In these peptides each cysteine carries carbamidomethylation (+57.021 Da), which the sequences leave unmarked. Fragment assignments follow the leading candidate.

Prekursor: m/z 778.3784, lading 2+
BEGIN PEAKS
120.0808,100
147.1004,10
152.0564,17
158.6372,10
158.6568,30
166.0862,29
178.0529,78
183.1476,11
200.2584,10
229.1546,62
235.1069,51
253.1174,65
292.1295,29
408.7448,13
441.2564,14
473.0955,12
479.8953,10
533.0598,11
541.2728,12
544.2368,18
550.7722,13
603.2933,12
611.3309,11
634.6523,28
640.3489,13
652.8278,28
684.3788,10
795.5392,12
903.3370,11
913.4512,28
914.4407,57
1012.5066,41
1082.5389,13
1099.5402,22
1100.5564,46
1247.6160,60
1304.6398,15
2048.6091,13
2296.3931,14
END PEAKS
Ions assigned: 166.0862 y1, 253.1174 y2, 544.2368 y5, 441.2564 b4, 640.3489 b6, 913.4512 b9, 1012.5066 b10, 1099.5402 b11, 235.1069 y2-H2O, 292.1295 y3-H2O, 1082.5389 b11-NH3, 541.2728 b11-H2O++, 120.0808 imm(F)
Peptide: NRGLAQGTDVSFGSF, 0.99
Modifications: none
Elemental formula: C67H102N20O23
Monoisotopic mass: 1554.7427 Da
Mass error: -0.3 ppm
Source protein: Large ribosomal subunit protein uL16 (rplP, P0ADY9)
Protein positions: 17-31
Species: Escherichia coli
Observed mass: 1554.742 Da
Cleavage: one end was not made by the enzyme
Order taken from the database: N1-L4, A5-Q6, G7-D9, F12-G13

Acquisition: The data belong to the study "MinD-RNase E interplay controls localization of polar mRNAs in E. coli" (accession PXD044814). Material from Escherichia coli was analysed. Experimental condition: strain: chi1488 (minicell-producing); material: minicells (cell poles); extract: anti-GFP pull-down of MS2-GFP-bound RNA, on-bead tryptic digest. The digest was prepared with trypsin. The spectra were recorded on Q Exactive Plus. Fragments with a clear isotope pattern were recalculated as singly charged ions.